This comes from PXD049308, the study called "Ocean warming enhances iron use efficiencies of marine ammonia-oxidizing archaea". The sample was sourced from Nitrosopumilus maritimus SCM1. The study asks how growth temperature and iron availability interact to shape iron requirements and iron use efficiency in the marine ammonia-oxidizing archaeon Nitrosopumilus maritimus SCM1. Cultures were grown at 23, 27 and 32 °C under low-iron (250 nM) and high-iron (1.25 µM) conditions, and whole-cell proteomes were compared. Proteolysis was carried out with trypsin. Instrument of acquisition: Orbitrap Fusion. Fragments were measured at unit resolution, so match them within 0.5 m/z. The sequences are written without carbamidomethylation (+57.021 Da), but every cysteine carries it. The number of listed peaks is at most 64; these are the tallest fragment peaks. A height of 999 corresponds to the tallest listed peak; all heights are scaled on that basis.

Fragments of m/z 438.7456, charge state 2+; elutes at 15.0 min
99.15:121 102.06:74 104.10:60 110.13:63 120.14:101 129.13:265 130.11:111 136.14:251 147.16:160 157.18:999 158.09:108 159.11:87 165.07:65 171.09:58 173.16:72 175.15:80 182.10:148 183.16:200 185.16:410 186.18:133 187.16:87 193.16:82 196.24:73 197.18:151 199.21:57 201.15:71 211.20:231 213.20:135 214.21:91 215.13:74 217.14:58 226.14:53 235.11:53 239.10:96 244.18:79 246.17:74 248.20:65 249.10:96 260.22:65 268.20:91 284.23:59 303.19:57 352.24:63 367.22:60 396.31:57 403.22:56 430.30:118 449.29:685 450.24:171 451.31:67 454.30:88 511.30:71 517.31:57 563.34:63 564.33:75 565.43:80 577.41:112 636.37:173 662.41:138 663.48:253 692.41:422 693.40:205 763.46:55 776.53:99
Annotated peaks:
147.16,y1 +K
246.17,y2 +V
577.41,y5 +YAP
692.41,y6 +D
763.46,y7 +A
185.16,b2 +LA
129.13,y1-H2O
396.31,y4-H2O
157.18,a2
136.14,Imm-Y
693.40,y6+i
Top hit: LADYAPVK [confident, 99%]
Mods: none | Monoisotopic mass: 875.4753 Da | Intensity explained: 35% | Backbone bonds with an ion: 5 of 7 | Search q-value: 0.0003 | Protein: Proline--tRNA ligase (proS, A9A3C5) | Protein positions: 29-36 | Organism: Nitrosopumilus maritimus | Measured neutral mass: 875.477 Da | Order taken from the database: Y4-P6